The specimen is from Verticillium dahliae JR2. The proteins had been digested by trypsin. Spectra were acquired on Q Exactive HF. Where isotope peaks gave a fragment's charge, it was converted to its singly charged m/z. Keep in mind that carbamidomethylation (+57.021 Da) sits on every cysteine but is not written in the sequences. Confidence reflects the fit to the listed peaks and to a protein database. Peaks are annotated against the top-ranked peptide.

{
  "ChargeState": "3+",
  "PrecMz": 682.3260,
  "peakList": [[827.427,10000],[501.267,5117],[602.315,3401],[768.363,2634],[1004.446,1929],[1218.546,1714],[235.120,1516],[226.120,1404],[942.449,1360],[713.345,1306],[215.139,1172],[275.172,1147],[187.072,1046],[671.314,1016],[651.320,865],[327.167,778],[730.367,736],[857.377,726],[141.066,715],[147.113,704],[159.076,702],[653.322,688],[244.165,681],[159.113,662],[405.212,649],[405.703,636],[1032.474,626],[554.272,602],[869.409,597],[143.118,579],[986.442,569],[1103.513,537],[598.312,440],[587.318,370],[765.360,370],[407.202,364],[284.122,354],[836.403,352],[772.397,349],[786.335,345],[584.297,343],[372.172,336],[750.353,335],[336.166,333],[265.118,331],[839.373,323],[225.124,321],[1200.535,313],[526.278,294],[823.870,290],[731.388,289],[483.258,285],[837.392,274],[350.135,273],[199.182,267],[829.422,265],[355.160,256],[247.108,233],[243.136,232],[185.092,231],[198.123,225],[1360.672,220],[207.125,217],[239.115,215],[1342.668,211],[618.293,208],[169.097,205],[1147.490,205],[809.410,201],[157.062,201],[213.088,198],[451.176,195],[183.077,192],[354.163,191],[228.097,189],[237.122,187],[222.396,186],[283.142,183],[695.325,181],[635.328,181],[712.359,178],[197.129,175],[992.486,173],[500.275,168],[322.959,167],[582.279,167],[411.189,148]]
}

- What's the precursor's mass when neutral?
  It is 2043.956 Da, since (m/z − 1.00728) × 3 gives that value.

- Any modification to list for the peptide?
  Nope.

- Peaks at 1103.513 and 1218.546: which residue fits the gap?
  A difference of 115.033 is observed; it matches aspartate (D), residue mass 115.027.

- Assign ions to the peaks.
  y1 +K: 147.113
y3 +GA: 275.172
y5 +PE: 501.267
y6 +T: 602.315
y7 +Q: 730.367
y8 +P: 827.427
y9 +D: 942.449
y13: 1360.672
b2 +AD: 187.072
b3 +Y: 350.135
b4 +T: 451.176
b7 +PHT: 786.335
b8 +A: 857.377
b9 +F: 1004.446
b10 +V: 1103.513
b11 +D: 1218.546
y5-H2O: 483.258
y6-H2O: 584.297
y7-H2O: 712.359
y7-NH3: 713.345
y8-H2O: 809.410
y8-H2O^2: 405.212
y8-NH3^2: 405.703
y13-H2O: 1342.668
b8-H2O: 839.373
b9-H2O: 986.442
b11-H2O: 1200.535
a2: 159.076
int. DP-CO: 185.092
int. PQ-CO: 198.123
int. PH-CO: 207.125
int. DP: 213.088
int. PQ: 226.120
int. PH: 235.120
int. YT-CO: 237.122
int. HT: 239.115
int. YT-H2O: 247.108
int. YT: 265.118
int. PEG: 284.122
int. PQT: 327.167
int. TPH: 336.166
int. PEGA: 355.160
int. PHTA: 407.202
int. PHTAF: 554.272

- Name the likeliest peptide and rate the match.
  ADYTPHTAFVDPQTPEGAK
Estimated probability: 99%
Lower-ranked matches: -

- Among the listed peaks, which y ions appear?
  y1, y3, y5, y6, y7, y8, y9 and y13.